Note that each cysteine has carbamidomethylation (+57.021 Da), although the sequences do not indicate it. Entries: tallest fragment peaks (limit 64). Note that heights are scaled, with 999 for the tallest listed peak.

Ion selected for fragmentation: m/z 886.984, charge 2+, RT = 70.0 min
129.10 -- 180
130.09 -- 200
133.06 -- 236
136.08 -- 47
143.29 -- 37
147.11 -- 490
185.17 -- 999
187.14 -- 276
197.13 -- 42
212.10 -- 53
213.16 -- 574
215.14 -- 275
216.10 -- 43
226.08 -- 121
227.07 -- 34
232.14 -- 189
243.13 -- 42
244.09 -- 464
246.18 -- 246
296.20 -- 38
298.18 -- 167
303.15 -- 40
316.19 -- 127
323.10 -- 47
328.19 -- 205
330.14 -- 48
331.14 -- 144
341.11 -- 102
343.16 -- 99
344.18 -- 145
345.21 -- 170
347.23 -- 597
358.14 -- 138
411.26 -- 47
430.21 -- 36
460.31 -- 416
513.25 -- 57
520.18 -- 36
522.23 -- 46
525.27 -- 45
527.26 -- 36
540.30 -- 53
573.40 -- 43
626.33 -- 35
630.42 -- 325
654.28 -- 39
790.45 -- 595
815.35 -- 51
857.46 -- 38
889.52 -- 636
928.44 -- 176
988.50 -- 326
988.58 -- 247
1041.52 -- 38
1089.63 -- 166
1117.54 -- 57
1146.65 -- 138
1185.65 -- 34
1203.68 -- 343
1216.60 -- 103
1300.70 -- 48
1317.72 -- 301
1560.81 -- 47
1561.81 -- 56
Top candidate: LVDQNGGTVVCGIITVK (99%)
Modified residues: only the fixed ones; Chemical formula: C76H133N21O25S; Neutral mass: 1771.953 Da
Matched peaks:
185.17 → a2
889.52 → y8
347.23 → y3
790.45 → y7
213.16 → b2
147.11 → y1
244.09 → int DQ
460.31 → y4
1203.68 → y12
630.42 → y6
1317.72 → y13
988.58 → y9
246.18 → y2
328.19 → b3
130.09 → y1-NH3
129.10 → y1-H2O
1089.63 → y10
331.14 → int CGI
1146.65 → y11
358.14 → int DQN
343.16 → int VDQ
1561.81 → y15 isotope
1300.70 → y13-NH3
330.14 → int NGGT
1560.81 → y15
216.10 → int GGT
573.40 → y5
430.21 → int VCGI
Probably co-isolated: TITLEVEPSDSIENVK [z=2] - b2 215.14, b3 316.19, y9 988.50, y10 1117.54, y11 1216.60

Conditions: The proteins were cleaved with trypsin. Spectra were acquired on Q Exactive.